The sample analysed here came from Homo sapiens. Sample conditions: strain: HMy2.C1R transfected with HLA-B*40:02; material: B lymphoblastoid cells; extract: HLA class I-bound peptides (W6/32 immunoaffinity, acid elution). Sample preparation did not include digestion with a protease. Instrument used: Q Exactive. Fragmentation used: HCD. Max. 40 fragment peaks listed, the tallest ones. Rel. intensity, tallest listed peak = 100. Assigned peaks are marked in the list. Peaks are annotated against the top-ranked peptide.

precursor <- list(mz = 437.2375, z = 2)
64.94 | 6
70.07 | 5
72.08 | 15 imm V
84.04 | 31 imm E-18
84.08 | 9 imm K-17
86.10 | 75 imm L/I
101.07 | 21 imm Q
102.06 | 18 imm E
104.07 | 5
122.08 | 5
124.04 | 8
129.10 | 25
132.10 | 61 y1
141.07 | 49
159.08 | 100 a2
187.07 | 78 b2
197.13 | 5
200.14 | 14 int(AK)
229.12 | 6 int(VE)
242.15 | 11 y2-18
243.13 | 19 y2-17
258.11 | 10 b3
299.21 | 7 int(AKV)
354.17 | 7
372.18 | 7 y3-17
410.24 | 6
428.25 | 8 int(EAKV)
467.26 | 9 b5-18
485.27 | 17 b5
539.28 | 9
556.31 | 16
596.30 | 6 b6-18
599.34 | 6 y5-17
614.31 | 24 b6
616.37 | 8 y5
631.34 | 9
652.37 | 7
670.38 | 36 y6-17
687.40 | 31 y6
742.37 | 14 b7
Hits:
  GEAKVEQL (very high)
Precursor error: +0.1 ppm; Share of listed intensity explained: 80%; Backbone bonds with an ion: 5 of 7; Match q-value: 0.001; From protein: E3 SUMO-protein ligase RanBP2 (RANBP2, P49792); Residues: 3013-3020; Protein's organism: Homo sapiens; Precursor neutral mass: 872.460 Da; Order not fixed by the main ion series: G1-E2, K4-V5